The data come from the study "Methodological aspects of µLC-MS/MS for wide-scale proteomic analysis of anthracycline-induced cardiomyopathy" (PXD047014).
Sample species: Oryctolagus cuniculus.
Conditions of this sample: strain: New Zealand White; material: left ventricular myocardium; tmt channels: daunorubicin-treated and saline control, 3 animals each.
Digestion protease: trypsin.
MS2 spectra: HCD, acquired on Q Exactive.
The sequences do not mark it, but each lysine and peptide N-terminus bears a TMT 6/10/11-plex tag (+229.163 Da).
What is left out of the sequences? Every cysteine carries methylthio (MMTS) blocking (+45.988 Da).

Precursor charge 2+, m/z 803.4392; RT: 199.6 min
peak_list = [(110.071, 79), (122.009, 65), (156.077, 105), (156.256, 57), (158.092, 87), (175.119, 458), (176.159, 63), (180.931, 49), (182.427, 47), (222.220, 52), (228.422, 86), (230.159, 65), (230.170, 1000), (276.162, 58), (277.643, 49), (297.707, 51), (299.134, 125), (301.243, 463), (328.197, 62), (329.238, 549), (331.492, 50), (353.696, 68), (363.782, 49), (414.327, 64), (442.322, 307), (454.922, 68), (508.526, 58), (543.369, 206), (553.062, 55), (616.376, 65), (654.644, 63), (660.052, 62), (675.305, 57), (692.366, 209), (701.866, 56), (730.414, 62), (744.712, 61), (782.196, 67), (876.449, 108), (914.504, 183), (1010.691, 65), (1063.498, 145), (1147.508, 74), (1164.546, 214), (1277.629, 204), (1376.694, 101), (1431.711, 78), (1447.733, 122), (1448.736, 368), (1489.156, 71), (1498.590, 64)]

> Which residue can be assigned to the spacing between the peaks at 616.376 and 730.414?
The gap equals 114.038 and corresponds to asparagine (N), which has a residue mass of 114.043.

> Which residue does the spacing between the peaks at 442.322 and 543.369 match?
That is a gap of 101.047, so it matches threonine (T) (residue mass 101.048).

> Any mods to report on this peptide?
The answer is no.

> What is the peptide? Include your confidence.
VLTCPSNLGTGLR
Assignment confidence: 0.99
Also possible: none found

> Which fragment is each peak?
{"158.092": "y1-NH3", "175.119": "y1", "230.170": "cleaved tag", "299.134": "int PSN", "301.243": "a1", "328.197": "y3-NH3", "329.238": "b1", "414.327": "a2", "442.322": "b2", "543.369": "b3", "616.376": "y6", "692.366": "b4", "730.414": "y7", "876.449": "b6", "914.504": "y9", "1063.498": "y10", "1164.546": "y11", "1277.629": "y12"}

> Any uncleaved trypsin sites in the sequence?
The peptide contains none.

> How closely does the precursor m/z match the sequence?
The error is +3.6 ppm, given a calculated m/z of 803.4363.

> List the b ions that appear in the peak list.
b1, b2, b3, b4 and b6.